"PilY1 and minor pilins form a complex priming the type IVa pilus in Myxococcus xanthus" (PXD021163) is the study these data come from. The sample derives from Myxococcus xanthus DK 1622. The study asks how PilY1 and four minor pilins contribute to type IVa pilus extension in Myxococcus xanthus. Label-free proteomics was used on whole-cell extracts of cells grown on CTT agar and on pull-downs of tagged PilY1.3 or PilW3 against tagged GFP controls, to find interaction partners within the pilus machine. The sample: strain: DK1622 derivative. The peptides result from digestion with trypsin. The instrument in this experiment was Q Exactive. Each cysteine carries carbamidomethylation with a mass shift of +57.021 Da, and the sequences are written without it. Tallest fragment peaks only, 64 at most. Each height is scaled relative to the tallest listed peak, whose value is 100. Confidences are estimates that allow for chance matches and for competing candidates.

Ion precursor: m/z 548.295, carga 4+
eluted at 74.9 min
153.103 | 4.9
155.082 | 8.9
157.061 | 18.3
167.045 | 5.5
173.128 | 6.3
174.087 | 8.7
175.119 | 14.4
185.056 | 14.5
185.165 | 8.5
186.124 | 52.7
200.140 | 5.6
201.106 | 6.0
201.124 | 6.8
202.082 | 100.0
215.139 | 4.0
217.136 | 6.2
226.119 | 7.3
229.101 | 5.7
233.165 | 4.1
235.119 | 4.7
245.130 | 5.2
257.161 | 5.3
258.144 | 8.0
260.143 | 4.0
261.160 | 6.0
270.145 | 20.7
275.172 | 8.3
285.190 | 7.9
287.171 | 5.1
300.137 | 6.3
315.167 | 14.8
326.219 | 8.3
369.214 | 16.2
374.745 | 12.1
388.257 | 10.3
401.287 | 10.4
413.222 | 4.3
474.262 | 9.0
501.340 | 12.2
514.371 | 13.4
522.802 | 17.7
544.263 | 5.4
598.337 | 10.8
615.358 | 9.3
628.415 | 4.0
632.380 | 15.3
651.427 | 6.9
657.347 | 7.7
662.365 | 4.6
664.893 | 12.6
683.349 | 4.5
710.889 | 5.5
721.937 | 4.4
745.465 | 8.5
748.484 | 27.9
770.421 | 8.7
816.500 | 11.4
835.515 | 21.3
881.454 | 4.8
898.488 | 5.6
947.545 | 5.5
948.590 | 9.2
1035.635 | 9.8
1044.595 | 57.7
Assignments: [(175.119, "y_1"), (401.287, "y_3"), (514.371, "y_4"), (651.427, "y_5"), (326.219, "y_5(2+)"), (748.484, "y_6"), (374.745, "y_6(2+)"), (835.515, "y_7"), (948.590, "y_8"), (1035.635, "y_9"), (598.337, "y_10(2+)"), (662.365, "y_12(2+)"), (710.889, "y_13(2+)"), (474.262, "y_13(3+)"), (260.143, "b_2"), (226.119, "int(PGA)")]
Sequence: MKLFYSPGACSLSPHIILR 99%
Modified residues: only the fixed ones
Theoretical neutral mass: 2189.1489 Da
Backbone bonds with an ion: 12 of 18
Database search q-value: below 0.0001
Source protein: Glutathione S-transferase (gst, Q1CZB6)
Protein's organism: Myxococcus xanthus